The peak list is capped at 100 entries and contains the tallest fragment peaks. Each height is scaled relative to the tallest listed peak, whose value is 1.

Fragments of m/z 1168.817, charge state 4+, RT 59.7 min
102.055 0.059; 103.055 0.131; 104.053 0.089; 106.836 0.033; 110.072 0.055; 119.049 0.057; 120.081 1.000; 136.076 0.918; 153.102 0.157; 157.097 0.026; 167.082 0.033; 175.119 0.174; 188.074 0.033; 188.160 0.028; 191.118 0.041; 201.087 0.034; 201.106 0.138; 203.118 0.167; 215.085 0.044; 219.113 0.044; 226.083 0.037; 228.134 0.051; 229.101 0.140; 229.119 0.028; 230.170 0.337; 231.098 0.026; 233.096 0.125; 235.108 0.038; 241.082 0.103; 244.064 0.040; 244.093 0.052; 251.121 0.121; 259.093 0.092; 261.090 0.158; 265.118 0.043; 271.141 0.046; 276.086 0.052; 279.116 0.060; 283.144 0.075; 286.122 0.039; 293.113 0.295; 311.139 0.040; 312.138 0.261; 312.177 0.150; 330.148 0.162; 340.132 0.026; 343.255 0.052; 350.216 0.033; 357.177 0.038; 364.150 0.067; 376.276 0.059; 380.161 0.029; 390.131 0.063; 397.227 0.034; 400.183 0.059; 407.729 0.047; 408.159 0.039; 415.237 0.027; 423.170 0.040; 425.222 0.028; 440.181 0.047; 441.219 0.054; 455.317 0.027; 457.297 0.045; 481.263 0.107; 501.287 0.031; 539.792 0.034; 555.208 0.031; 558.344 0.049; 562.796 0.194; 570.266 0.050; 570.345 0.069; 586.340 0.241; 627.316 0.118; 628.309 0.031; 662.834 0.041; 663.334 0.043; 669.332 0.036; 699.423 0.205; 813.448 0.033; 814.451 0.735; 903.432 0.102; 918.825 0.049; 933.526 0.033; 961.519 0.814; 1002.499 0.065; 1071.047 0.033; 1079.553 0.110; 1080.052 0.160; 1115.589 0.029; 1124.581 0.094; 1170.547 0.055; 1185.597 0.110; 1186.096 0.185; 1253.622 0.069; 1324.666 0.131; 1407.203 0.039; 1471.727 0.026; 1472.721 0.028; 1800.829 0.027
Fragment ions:
- E immonium, 102.055
- M immonium, 104.053
- H immonium, 110.072
- F immonium, 120.081
- Y immonium, 136.076
- y(1), 175.119
- int AF-CO, 191.118
- int EA, 201.087
- int PM-CO, 201.106
- int MT-H2O, 215.085
- int AF, 219.113
- int NE-H2O, 226.083
- int PM, 229.101
- int ID, 229.119
- whole tag, 230.170
- int EE-CO, 231.098
- int MT, 233.096
- int SF, 235.108
- int EE-H2O, 241.082
- int NE, 244.093
- int FM-CO, 251.121
- int EE, 259.093
- int ME, 261.090
- int YE-CO, 265.118
- int FM, 279.116
- int FY-CO, 283.144
- int YE, 293.113
- int FY, 311.139
- int PMT-H2O, 312.138
- y(2), 312.177
- int PMT, 330.148
- b(1), 343.255
- int NEI, 357.177
- int YEA, 364.150
- int MEE, 390.131
- int FME, 408.159
- int FYE, 440.181
- y(3), 441.219
- int K[TMT6plex]P, 455.317
- b(2), 457.297
- int DFYE, 555.208
- a(3), 558.344
- y(4), 570.266
- int PDK[TMT6plex], 570.345
- b(3), 586.340
- y(5), 669.332
- b(4), 699.423
- b(5), 814.451
- y(7), 903.432
- a(6), 933.526
- b(6), 961.519
- y(8), 1002.499
- y(16)-NH3++, 1071.047
- y(16)++, 1079.553
- y(16)++ 13C, 1080.052
- y(9), 1115.589
- b(7), 1124.581
- y(18)++, 1185.597
- y(18)++ 13C, 1186.096
- b(8), 1253.622
- b(9), 1324.666
- b(10), 1471.727
- b(10) 13C, 1472.721
- y(15), 1800.829
Proposed sequence: [TMT6plex]-LNEIDFYEAFMEEPMTIPDK[TMT6plex]PNSEEEIVSFVEEHR
Match confidence: firm
Modified residues: a TMT 6/10/11-plex tag on the N-terminus and a TMT 6/10/11-plex tag on K20 | Explained intensity: 81%

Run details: The specimen is from Mus musculus. Recorded for this sample: strain: C57BL/6 background; material: tibialis anterior muscle; health: mixed: healthy and Duchenne muscular dystrophy models; time: 80 weeks of age; multiplexed genotypes: wild type, mdx, mdx52 (3 mice each); fraction: IEF fraction 17. The proteins underwent trypsin digestion. How were the spectra acquired? On Q Exactive, using HCD.